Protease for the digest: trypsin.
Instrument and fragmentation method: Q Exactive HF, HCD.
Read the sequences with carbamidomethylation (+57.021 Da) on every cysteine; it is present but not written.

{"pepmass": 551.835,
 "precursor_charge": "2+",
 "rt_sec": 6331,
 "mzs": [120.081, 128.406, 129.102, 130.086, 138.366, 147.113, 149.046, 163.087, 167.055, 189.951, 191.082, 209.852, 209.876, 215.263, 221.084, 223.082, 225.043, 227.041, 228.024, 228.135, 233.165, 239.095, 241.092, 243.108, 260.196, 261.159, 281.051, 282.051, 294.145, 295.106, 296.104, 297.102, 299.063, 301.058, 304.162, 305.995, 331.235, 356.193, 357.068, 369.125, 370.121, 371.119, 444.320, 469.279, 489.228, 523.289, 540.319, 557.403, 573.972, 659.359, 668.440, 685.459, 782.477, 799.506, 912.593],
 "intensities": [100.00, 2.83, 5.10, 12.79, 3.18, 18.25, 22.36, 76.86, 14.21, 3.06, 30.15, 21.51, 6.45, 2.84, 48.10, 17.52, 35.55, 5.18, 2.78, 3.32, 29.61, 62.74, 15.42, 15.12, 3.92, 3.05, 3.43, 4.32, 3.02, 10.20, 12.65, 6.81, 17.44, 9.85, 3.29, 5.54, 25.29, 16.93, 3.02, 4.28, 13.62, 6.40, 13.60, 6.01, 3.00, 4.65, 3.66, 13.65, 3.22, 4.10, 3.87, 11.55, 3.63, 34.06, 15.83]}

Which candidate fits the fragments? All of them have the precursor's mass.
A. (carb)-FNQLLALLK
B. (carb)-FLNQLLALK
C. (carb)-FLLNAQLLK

Answer: B ((carb)-FLNQLLALK). b and y ions matched in the spectrum: 7 for A, 11 for B and 6 for C.

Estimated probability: 90%
Fragment matches: 120.081 = immonium F; 129.102 = y1-18; 130.086 = y1-17; 147.113 = y1; 163.087 = a1; 191.082 = b1; 228.135 = int LN; 243.108 = int NQ; 260.196 = y2; 304.162 = b2; 331.235 = y3; 356.193 = int LNQ; 444.320 = y4; 469.279 = int LNQL; 557.403 = y5; 659.359 = b5; 668.440 = y6-17; 685.459 = y6; 782.477 = y7-17; 799.506 = y7; 912.593 = y8